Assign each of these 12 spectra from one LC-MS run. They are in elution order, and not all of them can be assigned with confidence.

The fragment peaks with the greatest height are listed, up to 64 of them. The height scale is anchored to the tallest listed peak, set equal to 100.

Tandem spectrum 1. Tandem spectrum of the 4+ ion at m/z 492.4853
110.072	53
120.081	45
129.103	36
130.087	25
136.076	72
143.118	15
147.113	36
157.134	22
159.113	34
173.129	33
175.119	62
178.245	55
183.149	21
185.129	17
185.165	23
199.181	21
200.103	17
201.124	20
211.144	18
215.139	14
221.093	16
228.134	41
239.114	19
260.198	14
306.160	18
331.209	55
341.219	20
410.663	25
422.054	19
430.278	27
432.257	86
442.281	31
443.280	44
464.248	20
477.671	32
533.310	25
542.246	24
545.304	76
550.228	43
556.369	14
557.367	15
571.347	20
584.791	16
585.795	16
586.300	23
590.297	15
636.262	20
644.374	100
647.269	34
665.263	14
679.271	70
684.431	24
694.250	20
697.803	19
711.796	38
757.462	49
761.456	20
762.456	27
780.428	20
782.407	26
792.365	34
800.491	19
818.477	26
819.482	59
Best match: AQTALDGVQAQGDELTGVR, carrying a calcium ion in place of two protons (+37.947 Da) at an undetermined site [uncertain]
Annotated peaks:
ion	m/z
y1	175.119
y3	331.209
y4	432.257
y10²⁺	542.246
b2	200.103

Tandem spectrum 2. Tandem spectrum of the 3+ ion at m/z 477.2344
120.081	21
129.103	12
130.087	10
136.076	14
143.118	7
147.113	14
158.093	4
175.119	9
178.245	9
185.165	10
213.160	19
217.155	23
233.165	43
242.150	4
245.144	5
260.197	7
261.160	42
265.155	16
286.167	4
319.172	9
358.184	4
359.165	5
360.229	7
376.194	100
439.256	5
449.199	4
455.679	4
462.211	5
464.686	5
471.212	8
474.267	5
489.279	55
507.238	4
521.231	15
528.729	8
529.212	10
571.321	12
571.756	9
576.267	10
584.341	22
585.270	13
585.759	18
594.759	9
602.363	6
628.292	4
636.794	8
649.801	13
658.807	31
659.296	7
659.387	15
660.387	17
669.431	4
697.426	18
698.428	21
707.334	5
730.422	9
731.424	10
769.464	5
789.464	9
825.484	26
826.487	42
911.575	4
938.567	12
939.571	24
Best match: IFIDTANVEEIK and a calcium ion in place of two protons (+37.947 Da), position not fixed by the fragments [probable]
Annotated peaks:
ion	m/z
y1	147.113
y2	260.197
y8²⁺	471.212
y9²⁺	528.729
y10²⁺	585.270
y11²⁺	658.807
b2	261.160
y1-H2O	129.103
y1-NH3	130.087
y8-H2O²⁺	462.211
y10-H2O²⁺	576.267
y11-H2O²⁺	649.801
a2	233.165
imm F	120.081

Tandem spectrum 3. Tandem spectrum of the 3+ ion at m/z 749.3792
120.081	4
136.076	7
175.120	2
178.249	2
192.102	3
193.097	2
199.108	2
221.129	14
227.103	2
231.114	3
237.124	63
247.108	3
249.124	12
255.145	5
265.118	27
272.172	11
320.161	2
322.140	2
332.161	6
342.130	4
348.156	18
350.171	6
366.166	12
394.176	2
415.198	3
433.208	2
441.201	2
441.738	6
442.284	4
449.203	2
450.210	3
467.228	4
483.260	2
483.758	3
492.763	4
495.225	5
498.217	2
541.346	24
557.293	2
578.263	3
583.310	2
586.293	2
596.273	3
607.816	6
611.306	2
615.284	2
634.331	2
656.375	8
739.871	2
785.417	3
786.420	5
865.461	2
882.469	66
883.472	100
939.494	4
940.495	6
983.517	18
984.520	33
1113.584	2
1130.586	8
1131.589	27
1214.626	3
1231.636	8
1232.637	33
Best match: PGRVTGAAGPTTSGRMDPYTPR with an M+1 precursor [outside chance]; ADEWVQLKPSSDAALALGM[Oxidation]AR with an M+1 precursor [outside chance]
Different peptides fit this precursor.
Annotated peaks (first sequence):
ion	m/z
y1	175.120
y2	272.172
y13²⁺	739.871
b11²⁺	483.260
y2-NH3	255.145
y6-NH3²⁺	366.166
imm Y	136.076
b11²⁺ 13C	483.758

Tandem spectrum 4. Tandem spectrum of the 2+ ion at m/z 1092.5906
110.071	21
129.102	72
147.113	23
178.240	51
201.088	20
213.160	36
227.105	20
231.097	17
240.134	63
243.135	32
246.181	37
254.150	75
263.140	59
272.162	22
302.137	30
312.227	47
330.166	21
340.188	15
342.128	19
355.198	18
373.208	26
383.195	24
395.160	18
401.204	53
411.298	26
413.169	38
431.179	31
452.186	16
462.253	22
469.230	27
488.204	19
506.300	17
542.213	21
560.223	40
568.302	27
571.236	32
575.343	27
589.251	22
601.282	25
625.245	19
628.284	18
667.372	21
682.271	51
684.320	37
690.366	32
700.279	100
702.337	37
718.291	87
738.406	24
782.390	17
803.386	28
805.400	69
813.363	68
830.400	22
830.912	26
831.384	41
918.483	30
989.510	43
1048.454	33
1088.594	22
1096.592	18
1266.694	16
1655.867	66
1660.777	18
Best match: ASLEKPELEVVAIN[Deamidated]DITDVK [secure]
Elemental formula: C96H162N22O35 | Backbone bonds with an ion: 12 of 19 | Order not shown by the fragments: A1-L3, P6-V10, T17-D18
Annotated peaks:
ion	m/z
y1	147.113
y2	246.181
y4	462.253
y5	575.343
y6	690.366
y7	805.400
y8	918.483
y9	989.510
y10	1088.594
y15	1655.867
b3	272.162
b4	401.204
b10	1096.592
b12	1266.694
y1-H2O	129.102
b3-H2O	254.150
b4-H2O	383.195
a4	373.208
int SLE	330.166
int PEL	340.188
int EKP	355.198
int PELE	469.230
int PELEV	568.302
int PELEVV	667.372

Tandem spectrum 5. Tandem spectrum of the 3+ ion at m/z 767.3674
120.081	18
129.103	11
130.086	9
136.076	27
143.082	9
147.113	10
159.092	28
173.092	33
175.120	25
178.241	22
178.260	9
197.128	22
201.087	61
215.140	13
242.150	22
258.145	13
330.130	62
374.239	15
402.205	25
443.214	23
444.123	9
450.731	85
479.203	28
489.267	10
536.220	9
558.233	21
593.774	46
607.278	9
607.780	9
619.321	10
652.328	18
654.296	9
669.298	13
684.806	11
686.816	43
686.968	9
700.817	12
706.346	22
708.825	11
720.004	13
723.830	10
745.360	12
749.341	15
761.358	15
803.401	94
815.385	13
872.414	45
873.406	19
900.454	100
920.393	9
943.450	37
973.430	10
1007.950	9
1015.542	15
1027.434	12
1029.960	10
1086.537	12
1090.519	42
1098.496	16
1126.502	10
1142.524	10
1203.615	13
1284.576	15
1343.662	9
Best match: AAVLNAYTDTGVWPPSSTAQGR plus a potassium ion in place of a proton (+37.956 Da), site not determined [uncertain]
Annotated peaks:
ion	m/z
y1	175.120
y6	619.321
y7	706.346
y8	803.401
y8²⁺	402.205
y9	900.454
y9²⁺	450.731
y10	1086.537
y13	1343.662
y18²⁺	973.430
y19²⁺	1029.960
y20³⁺	720.004
b2	143.082
b3	242.150
parent-H2O³⁺	761.358
int TGV	258.145
imm Y	136.076
imm W	159.092

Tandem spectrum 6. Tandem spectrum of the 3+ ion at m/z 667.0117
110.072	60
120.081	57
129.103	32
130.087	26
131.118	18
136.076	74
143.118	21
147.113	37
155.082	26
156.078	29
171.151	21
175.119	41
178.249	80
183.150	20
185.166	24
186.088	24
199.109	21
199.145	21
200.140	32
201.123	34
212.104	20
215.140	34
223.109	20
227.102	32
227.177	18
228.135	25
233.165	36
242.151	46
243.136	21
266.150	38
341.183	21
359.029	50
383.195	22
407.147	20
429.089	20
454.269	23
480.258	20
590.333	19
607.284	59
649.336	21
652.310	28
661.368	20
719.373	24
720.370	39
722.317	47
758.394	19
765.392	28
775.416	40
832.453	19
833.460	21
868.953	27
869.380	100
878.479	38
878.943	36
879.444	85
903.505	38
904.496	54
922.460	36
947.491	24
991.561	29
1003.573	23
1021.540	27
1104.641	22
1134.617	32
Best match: IQPPAPINANIFDMEATR with an M+1 precursor [probable]
Elemental formula: C88H140N24O27S | Backbone bonds with an ion: 5 of 17 | Order not shown by the fragments: I1-Q2, P3-I11, M14-T17
Annotated peaks:
ion	m/z
y1	175.119
y5	607.284
y6	722.317
y7	869.380
y16²⁺	878.943
b2	242.151
imm F	120.081
y16²⁺ 13C	879.444

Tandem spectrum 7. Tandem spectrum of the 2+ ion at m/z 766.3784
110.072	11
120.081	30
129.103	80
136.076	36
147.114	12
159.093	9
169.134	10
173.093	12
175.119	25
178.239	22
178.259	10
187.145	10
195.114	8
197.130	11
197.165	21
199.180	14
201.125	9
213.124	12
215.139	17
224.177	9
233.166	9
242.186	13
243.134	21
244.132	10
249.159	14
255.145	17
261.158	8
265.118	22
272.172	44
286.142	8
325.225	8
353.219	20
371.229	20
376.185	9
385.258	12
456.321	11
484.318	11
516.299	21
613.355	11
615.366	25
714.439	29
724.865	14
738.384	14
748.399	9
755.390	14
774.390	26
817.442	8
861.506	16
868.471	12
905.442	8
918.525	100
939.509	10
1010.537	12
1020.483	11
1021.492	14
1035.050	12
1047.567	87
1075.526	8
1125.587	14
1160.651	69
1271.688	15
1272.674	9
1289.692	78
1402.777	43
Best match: TAAYDAAIAAYFQR [probable]
Elemental formula: C70H102N18O21 | Backbone bonds with an ion: 8 of 13 | Order not shown by the fragments: T1-A2, A9-Q13
Annotated peaks:
ion	m/z
y1	175.119
y6	755.390
y7	868.471
y8	939.509
y9	1010.537
y10	1125.587
b2	173.093
b3	244.132
imm F	120.081
imm Y	136.076

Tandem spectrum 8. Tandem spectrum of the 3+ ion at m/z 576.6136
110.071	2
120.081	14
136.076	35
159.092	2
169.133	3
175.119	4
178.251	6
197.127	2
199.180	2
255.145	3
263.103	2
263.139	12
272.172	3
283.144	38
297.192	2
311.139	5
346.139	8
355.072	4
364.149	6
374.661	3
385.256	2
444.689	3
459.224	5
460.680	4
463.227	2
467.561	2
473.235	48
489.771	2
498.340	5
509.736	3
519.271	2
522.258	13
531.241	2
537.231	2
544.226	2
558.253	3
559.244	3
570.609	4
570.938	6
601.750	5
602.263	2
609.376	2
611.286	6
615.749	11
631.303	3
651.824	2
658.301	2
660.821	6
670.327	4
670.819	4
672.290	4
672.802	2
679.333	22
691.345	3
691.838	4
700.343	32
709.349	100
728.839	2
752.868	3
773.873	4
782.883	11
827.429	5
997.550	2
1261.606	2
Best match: YFPVWNAQGELLPR plus a calcium ion in place of two protons (+37.947 Da), site not determined [probable]
Species: Moorella thermoacetica
Annotated peaks:
ion	m/z
y1	175.119
y2	272.172
y3	385.256
y4	498.340
y10²⁺	611.286
y11²⁺	660.821
y12²⁺	709.349
y12³⁺	473.235
y13²⁺	782.883
y13³⁺	522.258
b2	311.139
y2-NH3	255.145
y9-NH3²⁺	509.736
y12-H2O²⁺	700.343
y13-H2O²⁺	773.873
a2	283.144
parent-H2O³⁺	570.609
parent-NH3³⁺	570.938
int PV-CO	169.133
int PV	197.127
imm F	120.081
imm Y	136.076
imm W	159.092

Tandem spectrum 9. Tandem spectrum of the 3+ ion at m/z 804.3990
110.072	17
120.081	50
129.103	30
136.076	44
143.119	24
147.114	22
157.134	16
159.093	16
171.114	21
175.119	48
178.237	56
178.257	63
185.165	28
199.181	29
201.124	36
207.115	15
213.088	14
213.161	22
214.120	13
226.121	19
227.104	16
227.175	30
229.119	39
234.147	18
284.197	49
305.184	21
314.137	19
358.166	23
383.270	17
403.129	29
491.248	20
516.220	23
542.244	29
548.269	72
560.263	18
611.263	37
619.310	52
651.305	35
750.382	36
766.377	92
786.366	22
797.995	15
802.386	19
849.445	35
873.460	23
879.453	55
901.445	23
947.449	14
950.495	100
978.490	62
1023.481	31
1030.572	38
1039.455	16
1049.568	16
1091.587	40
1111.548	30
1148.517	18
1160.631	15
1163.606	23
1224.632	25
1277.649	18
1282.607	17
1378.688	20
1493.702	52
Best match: VEETTPESFAGVNVALFAGGEASK with an M+1 precursor [secure]
Elemental formula: C106H164N26O38 | Backbone bonds with an ion: 16 of 23 | Order not shown by the fragments: V1-E2, P6-E7, S8-G11, G20-E21
Annotated peaks:
ion	m/z
y1	147.114
y2	234.147
y3	305.184
y5	491.248
y6	548.269
y7	619.310
y8	766.377
y9	879.453
y10	950.495
y11	1049.568
y12	1163.606
b2	229.119
b3	358.166
b5	560.263
b7	786.366
b11	1148.517
y1-H2O	129.103
b5-H2O	542.244
a2	201.124
int VAL	284.197
int PES	314.137
imm F	120.081

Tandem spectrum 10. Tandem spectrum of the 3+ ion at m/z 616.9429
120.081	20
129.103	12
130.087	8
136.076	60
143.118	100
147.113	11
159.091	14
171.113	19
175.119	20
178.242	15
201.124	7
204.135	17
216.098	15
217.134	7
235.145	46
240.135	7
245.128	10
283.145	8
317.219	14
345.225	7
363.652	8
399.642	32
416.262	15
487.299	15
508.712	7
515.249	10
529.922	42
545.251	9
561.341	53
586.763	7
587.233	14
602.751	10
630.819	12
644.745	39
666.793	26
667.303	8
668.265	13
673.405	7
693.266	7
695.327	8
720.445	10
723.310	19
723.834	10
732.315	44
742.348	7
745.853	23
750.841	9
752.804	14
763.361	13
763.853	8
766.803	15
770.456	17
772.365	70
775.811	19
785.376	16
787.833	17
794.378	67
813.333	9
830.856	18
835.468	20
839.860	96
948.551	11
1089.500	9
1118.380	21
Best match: none found

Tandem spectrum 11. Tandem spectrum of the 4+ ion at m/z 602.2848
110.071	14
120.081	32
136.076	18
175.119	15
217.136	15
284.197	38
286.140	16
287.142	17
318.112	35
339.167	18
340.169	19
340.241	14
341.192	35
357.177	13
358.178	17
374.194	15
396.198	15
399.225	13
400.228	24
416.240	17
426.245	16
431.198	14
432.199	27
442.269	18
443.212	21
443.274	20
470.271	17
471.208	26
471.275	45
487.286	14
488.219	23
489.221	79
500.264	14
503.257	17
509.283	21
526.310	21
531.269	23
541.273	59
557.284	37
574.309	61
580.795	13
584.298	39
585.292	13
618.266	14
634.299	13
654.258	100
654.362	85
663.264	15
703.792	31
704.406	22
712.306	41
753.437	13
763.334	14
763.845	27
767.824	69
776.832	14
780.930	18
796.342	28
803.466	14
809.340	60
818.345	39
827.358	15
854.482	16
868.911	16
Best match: EPGSLGEPLYEDVQTVLAEHGK with a calcium ion in place of two protons (+37.947 Da) (unlocalised) [uncertain]
Annotated peaks:
ion	m/z
y3	341.192
y5	541.273
y6	654.362
y7	753.437
y8	854.482
y13²⁺	763.845
y15²⁺	868.911
imm H	110.071
imm Y	136.076

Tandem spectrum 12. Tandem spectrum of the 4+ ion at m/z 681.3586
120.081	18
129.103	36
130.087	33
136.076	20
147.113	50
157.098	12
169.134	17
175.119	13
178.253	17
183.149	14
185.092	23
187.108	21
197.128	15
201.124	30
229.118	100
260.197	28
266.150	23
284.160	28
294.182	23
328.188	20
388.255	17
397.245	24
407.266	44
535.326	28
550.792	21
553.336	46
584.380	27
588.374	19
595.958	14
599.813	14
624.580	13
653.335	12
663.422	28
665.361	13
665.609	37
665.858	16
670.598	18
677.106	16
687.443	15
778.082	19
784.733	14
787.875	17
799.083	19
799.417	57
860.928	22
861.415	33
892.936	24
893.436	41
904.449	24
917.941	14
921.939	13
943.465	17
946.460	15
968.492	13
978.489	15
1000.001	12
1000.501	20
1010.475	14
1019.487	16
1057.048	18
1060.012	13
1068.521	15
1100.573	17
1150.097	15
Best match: IDVPSVLLTPIMVDKDNM[Oxidation]VQTVIK with a calcium ion in place of two protons (+37.947 Da); the site is not settled [outside chance]; IDVPSVLLTPIM[Oxidation]VDKDNMVQTVIK with a calcium ion in place of two protons (+37.947 Da) (unlocalised) [outside chance]
Localization is not certain.
Annotated peaks (first sequence):
ion	m/z
y1	147.113
y2	260.197
y5	588.374
y6	687.443
y13²⁺	787.875
y15²⁺	892.936
y16²⁺	943.465
y17²⁺	1000.001
y21³⁺	799.083
b2	229.118
b3	328.188
y1-H2O	129.103
y1-NH3	130.087
a2	201.124
parent-CH4SO⁴⁺	665.361
parent-NH3⁴⁺	677.106
int VPS-H2O	266.150
int VPS	284.160
int PSVL	397.245
parent-CH4SO⁴⁺ 13C	665.609
parent-CH4SO⁴⁺ 13C2	665.858
y15²⁺ 13C	893.436
y17²⁺ 13C	1000.501

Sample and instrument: Source species: Moorella thermoacetica ATCC 39073. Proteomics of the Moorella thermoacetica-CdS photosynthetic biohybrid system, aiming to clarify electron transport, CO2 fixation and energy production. Proteins extracted with 1% SDS and 8 M urea, sonicated, trypsin digested, C18 spin column cleanup; EASY-nano-LC 1200 coupled to Orbitrap Fusion Lumos, DDA, label-free. Sample conditions: strain: ATCC 39073. Enzyme: trypsin. Spectra were recorded on Orbitrap Fusion Lumos using HCD fragmentation.